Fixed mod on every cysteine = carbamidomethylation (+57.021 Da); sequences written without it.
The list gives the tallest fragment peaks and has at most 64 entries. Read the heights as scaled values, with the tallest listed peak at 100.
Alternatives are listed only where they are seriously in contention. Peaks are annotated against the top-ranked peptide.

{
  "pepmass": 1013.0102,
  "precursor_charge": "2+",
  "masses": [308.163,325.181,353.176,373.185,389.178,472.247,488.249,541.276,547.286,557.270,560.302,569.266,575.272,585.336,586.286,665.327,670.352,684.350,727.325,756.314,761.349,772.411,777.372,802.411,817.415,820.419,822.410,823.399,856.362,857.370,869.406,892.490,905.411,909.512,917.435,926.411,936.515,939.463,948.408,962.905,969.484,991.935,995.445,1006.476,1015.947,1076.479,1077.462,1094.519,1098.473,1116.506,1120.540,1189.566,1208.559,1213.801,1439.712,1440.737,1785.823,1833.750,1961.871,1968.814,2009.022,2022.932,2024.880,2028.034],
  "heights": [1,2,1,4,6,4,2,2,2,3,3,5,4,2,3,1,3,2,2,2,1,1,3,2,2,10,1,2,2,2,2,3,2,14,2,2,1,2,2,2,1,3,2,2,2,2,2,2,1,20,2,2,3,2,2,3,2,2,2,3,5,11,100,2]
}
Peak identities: 1116.506 y9 | 1439.712 y12 | 777.372 y13++ | 373.185 b4 | 472.247 b5 | 586.286 b6 | 909.512 b9 | 1098.473 y9-H2O | 569.266 b6-NH3 | 665.327 b7-H2O | 892.490 b9-NH3
Interpretation: GPAFVNPLIPENKEEEEL
Probability: 60%

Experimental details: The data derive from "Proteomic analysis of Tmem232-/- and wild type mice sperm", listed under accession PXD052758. The material is from Mus musculus. The sample: material: sperm from caudal epididymis; time: 8 weeks old; multiplexed genotypes: Tmem232 knockout and wild type. The peptides result from digestion with trypsin. For these measurements the instrument was timsTOF Pro. Note that fragments of known charge are reported as if singly charged.